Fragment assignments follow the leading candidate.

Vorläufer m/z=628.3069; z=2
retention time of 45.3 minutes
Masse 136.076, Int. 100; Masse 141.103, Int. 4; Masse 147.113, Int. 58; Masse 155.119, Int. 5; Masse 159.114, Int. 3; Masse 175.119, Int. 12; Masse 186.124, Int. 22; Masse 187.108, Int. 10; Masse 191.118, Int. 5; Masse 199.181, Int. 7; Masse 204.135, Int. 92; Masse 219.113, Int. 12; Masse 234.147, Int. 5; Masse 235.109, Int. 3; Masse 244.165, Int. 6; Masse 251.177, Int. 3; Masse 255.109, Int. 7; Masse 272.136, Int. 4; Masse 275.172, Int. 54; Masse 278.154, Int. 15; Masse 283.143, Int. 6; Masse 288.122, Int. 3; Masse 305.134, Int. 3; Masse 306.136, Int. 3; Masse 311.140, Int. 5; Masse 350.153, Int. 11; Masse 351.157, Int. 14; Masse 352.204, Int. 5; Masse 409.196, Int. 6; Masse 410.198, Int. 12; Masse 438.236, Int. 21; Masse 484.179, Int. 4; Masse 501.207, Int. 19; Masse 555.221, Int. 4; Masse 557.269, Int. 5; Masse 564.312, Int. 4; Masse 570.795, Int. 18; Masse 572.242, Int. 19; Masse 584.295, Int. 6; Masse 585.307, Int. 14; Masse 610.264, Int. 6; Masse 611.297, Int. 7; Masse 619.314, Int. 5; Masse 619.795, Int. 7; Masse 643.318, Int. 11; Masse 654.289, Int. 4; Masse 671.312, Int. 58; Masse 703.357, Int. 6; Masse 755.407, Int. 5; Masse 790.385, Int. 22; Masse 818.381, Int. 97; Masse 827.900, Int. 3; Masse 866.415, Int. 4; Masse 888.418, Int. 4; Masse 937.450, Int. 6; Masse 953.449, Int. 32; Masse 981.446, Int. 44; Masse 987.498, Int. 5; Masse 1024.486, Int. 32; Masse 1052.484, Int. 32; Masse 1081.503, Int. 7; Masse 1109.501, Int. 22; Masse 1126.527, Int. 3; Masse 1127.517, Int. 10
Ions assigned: 147.113 [y1+ +K] | 204.135 [y2+ +G] | 275.172 [y3+ +A] | 438.236 [y4+ +Y] | 585.307 [y5+ +F] | 755.407 [y7+ +AV] | 570.795 [y10++ +RND] | 272.136 [b2+ +DR] | 501.207 [b4+ +ND] | 572.242 [b5+ +A] | 671.312 [b6+ +V] | 818.381 [b7+ +F] | 981.446 [b8+ +Y] | 1052.484 [b9+ +A] | 1109.501 [b10+ +G] | 186.124 [y2-H2O+] | 187.108 [y2-NH3+] | 255.109 [b2-NH3+] | 484.179 [b4-NH3+] | 555.221 [b5-NH3+] | 654.289 [b6-NH3+] | 643.318 [a6+] | 790.385 [a7+] | 953.449 [a8+] | 1024.486 [a9+] | 1081.503 [a10+] | 619.795 [p-NH3++] | 235.109 [internal YA] | 283.143 [internal FY-CO] | 311.140 [internal FY] | 136.076 [Imm-Y]
Peptide candidates:
1) DRNDAVFYAGK, 99%
Elemental formula: C55H82N16O18
Monoisotopic mass: 1254.5993 Da
Error: -0.0 ppm
Share of listed intensity explained: 80%
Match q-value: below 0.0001

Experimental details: Sample origin: Bombyx mori. Developmental time course of the silkworm Bombyx mori covering egg, larval, pupal and adult stages, profiled by paired proteomics and 3' RNA-seq from the same whole-animal samples. Five pooled replicates per timepoint were measured by label-free single-shot proteomics to characterise stage-specific protein dynamics and compare them with transcripts and with Drosophila melanogaster. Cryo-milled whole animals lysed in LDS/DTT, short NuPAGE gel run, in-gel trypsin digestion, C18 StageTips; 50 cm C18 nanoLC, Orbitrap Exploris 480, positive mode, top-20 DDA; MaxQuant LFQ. Recorded for this sample: material: whole animal; time: pupa, day 3 post-pupation; stage: pupa. Protease used: trypsin. Fragment spectra were generated by HCD and measured on Orbitrap Exploris 480.